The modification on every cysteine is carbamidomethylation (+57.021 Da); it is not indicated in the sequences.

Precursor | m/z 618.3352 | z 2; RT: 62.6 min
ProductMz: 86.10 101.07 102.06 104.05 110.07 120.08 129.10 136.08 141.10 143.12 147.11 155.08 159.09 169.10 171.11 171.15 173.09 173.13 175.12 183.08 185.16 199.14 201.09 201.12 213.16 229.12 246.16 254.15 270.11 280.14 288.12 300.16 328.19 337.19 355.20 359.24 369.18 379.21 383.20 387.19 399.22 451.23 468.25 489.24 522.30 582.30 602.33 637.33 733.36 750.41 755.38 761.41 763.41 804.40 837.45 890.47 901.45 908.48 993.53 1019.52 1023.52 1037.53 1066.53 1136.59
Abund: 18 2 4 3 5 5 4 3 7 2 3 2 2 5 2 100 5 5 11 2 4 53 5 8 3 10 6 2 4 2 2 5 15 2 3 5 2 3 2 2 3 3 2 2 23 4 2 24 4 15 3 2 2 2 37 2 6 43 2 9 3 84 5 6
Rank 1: VVEASIDYLAR (99%)
Molecular formula: C55H90N14O18 | Monoisotopic mass: 1234.6558 Da | Precursor error: +0.1 ppm | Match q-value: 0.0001 | Observed mass: 1234.656 Da | Stretches of unproven order: none
Ion assignments:
86.10: immonium L/I
102.06: immonium E
136.08: immonium Y
171.15: a2
173.09: int EA-CO
173.13: int SI-CO
175.12: y1
183.08: int EA-H2O
199.14: b2
201.09: int EA
201.12: int SI
229.12: int VE
246.16: y2
270.11: int EAS-H2O
288.12: int EAS
300.16: int VEA
328.19: b3
359.24: y3
387.19: int VEAS
399.22: b4
468.25: b5-H2O
522.30: y4
637.33: y5
750.41: y6
837.45: y7
890.47: y8-H2O
908.48: y8
1019.52: y9-H2O
1037.53: y9
1136.59: y10

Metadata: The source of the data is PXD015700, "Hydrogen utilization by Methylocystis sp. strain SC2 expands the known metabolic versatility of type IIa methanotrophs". The sample derives from Methylocystis hydrogenophila. Sample details: strain: SC2; material: cells. Cleaved with trypsin. Run on Q Exactive.